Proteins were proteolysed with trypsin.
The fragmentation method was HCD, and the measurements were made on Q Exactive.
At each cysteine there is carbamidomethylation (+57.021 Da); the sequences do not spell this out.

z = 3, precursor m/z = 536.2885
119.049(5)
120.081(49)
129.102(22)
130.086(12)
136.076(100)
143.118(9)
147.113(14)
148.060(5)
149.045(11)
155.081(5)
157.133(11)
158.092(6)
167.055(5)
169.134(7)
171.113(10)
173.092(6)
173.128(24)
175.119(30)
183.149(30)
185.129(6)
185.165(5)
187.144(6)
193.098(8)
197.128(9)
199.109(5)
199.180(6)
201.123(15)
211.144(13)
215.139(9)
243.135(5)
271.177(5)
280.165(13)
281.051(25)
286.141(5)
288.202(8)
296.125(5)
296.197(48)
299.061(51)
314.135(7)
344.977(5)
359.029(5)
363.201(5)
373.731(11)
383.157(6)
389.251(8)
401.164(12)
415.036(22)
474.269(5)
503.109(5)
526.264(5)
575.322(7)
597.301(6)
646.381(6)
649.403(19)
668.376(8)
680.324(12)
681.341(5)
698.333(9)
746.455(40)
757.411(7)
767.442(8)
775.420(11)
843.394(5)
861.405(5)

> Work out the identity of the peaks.
y1 (175.119); y2 (288.202); y3 (389.251); y5 (649.403); y6 (746.455); y6²⁺ (373.731); y11²⁺ (668.376); b4 (401.164); b7 (698.333); b8 (861.405); y1-NH3 (158.092); y2-NH3 (271.177); b4-H2O (383.157); b7-H2O (680.324); b8-H2O (843.394); internal-PSE-H2O (296.125); internal-PSE (314.135); Imm-F (120.081); Imm-Y (136.076)

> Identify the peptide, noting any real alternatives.
  SPSEPVTYPIFTIR (near certain, 99%)

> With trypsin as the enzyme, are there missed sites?
No missed sites.

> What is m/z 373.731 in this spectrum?
The identity of the m/z 373.731 peak is y6²⁺: the last 6 residues (PIFTIR), charge 2+.